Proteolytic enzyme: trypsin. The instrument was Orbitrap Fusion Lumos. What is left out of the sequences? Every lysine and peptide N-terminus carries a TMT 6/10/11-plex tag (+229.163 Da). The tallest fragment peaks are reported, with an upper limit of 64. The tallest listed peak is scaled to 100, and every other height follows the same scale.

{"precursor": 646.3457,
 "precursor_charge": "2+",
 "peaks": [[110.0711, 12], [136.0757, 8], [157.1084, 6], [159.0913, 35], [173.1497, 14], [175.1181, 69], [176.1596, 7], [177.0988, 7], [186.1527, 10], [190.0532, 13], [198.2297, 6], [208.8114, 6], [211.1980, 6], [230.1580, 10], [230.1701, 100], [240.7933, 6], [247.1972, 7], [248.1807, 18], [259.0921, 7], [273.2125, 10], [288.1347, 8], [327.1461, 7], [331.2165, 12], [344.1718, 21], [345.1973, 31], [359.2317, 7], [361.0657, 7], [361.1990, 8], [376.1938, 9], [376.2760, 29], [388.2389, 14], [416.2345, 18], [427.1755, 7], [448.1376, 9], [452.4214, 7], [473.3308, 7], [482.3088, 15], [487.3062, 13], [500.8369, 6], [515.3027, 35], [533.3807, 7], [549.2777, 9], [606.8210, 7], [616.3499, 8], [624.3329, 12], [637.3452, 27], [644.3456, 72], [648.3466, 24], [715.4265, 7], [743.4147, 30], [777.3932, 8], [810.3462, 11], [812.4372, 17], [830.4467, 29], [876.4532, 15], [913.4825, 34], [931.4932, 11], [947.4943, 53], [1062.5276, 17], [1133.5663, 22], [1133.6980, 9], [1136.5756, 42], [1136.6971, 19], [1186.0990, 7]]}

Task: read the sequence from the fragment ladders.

Precursor m/z = 646.3457, charge = 2+, neutral mass = 1290.677 Da.

y ladder as read from the C-terminus, with water plus a proton (19.018) as the base:
y1 175.1181: +156.1003 = R
y2 361.1990: +186.0809 = W
y4 549.2777: +188.0787 = a gap that may be G + M, or S + T (this step gives no order)
y5 648.3466: +99.0689 = V
y6 777.3932: +129.0466 = E
y7 876.4532: +99.0600 = V
y8 947.4943: +71.0411 = A
Remainder from the last y ion to MH+: 344.19 = D with the terminal +229.16

Start at 1.007 (a proton) and follow the b series from the N-terminus:
b1 345.1973: +344.1900 = D with the terminal +229.16
b2 416.2345: +71.0372 = A
b3 515.3027: +99.0682 = V
b4 644.3456: +129.0429 = E
b5 743.4147: +99.0691 = V
b6 830.4467: +87.0320 = S
b7 931.4932: +101.0465 = T
What remains between the final b ion and the whole peptide (MH+, less water)? 342.18 = a gap that may be R + W (this step gives no order)

The matching sequence is DAVEVSTWR, which has a calculated mass of 1290.677 Da.

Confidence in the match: 99%
Peak assignments: 230.1701 (intact tag), 644.3456 (b4), 175.1181 (y1), 947.4943 (y8), 515.3027 (b3), 159.0913 (Imm-W), 913.4825 (b7-H2O), 345.1973 (b1), 743.4147 (b5), 830.4467 (b6), 637.3452 (precursor-H2O(2+)), 648.3466 (y5), 344.1718 (y2-NH3), 416.2345 (b2), 812.4372 (b6-H2O), 876.4532 (y7), 388.2389 (a2), 487.3062 (a3), 931.4932 (b7), 549.2777 (y4), 777.3932 (y6), 361.1990 (y2), 616.3499 (a4), 288.1347 (internal TW), 157.1084 (y1-H2O)